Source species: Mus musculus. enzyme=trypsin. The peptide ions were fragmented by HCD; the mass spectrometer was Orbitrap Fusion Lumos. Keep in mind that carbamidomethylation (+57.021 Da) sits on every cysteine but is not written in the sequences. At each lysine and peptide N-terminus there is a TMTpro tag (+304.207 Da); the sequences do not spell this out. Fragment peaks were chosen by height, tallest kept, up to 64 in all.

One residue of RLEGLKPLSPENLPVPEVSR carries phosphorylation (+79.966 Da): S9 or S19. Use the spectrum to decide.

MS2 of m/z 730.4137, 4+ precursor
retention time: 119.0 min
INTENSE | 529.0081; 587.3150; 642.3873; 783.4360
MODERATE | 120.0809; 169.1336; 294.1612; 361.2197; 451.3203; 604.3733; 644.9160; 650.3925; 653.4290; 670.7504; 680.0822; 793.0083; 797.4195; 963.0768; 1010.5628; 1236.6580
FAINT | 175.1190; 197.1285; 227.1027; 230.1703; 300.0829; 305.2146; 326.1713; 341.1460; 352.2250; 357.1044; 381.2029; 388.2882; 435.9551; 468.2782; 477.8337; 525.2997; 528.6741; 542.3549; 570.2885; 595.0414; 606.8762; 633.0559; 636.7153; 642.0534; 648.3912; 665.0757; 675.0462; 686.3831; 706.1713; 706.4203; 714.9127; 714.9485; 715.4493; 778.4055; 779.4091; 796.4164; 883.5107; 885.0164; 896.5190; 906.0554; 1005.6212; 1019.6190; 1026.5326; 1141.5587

Site assignment: S9 (RLEGLKPLS[Phospho]PENLPVPEVSR). It is S9, and not S19, that fits y_5 at 587.3150, y_7 at 783.4360 and y_11 at 1236.6580.

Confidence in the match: almost certain, 99%
Fragment matches: 169.1336 = int(PV-CO); 175.1190 = y_1; 197.1285 = int(PV); 227.1027 = int(PE); 294.1612 = y_5²⁺; 305.2146 = intact tag; 326.1713 = int(VPE); 341.1460 = int(PEN); 352.2250 = b_3²⁺; 361.2197 = y_3; 435.9551 = b_6³⁺; 570.2885 = y_5-NH3; 587.3150 = y_5; 644.9160 = b_6-NH3²⁺; 653.4290 = b_6²⁺; 675.0462 = b_12³⁺; 686.3831 = y_6; 783.4360 = y_7; 793.0083 = b_9-H3PO4²⁺; 896.5190 = y_8; 906.0554 = b_11-H3PO4²⁺; 963.0768 = b_12-H3PO4²⁺; 1010.5628 = y_9; 1019.6190 = b_13-H3PO4²⁺; 1236.6580 = y_11